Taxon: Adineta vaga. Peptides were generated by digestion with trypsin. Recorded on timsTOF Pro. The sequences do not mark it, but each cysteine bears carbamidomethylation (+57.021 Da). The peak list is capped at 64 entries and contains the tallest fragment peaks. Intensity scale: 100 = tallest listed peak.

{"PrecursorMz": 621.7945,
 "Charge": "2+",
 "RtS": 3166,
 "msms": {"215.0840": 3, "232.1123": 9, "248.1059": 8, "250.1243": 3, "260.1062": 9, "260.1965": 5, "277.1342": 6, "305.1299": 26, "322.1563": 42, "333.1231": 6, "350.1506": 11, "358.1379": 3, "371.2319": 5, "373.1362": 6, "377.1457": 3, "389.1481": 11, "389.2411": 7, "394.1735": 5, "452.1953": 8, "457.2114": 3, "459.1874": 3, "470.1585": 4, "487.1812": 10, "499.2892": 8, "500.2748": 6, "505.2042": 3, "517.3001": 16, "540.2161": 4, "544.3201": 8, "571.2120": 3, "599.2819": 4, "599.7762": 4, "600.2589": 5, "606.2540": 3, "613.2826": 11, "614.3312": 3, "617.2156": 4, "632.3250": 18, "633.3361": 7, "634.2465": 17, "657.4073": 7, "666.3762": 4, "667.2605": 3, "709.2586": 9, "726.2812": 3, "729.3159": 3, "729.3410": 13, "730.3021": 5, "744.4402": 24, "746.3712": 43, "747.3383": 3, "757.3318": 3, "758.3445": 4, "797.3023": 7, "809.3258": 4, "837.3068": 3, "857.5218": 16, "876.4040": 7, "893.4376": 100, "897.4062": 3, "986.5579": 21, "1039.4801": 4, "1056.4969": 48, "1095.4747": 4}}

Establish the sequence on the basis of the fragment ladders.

For precursor m/z 621.7945 and charge 2+: neutral mass 1241.574 Da.

y series, C-terminal residue first, counted from water plus a proton (19.018):
y2 260.1965: +241.1787 = a mass that would fit K + L/I
y3 389.2411: +129.0446 = E
y4 517.3001: +128.0590 = Q
y5 632.3250: +115.0249 = D
y6 746.3712: +114.0462 = N
y7 893.4376: +147.0664 = F
y8 1056.4969: +163.0593 = Y
Mass difference, last y ion to MH+: 186.08 = W

The b series goes from the N-terminus, and its starting value is a proton (1.007):
b2 350.1506: +349.1433 = a mass that would fit W + Y
b ion 726.2812: +376.1306 = a gap of unknown composition

Putting the steps together: WYFNDQE[241.1787]. This is not a full sequence.

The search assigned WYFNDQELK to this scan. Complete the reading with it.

Gap 241.1787 -> LK (241.179)
Calculated mass 1241.572 Da; observed 1241.574 Da.

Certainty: 99%
Annotated peaks:
893.4376	y(7)
1056.4969	y(8)
746.3712	y(6)
322.1563	a(2)
632.3250	y(5)
517.3001	y(4)
729.3410	y(6)-NH3
350.1506	b(2)
613.2826	precursor-NH3++
487.1812	internal-NDQE
709.2586	b(5)-NH3
499.2892	y(4)-H2O
389.2411	y(3)
876.4040	y(7)-NH3
373.1362	internal-DQE
500.2748	y(4)-NH3
371.2319	y(3)-H2O
260.1965	y(2)
1039.4801	y(8)-NH3
377.1457	internal-FND
505.2042	internal-FNDQ
726.2812	b(5)
837.3068	b(6)-NH3
358.1379	internal-NDQ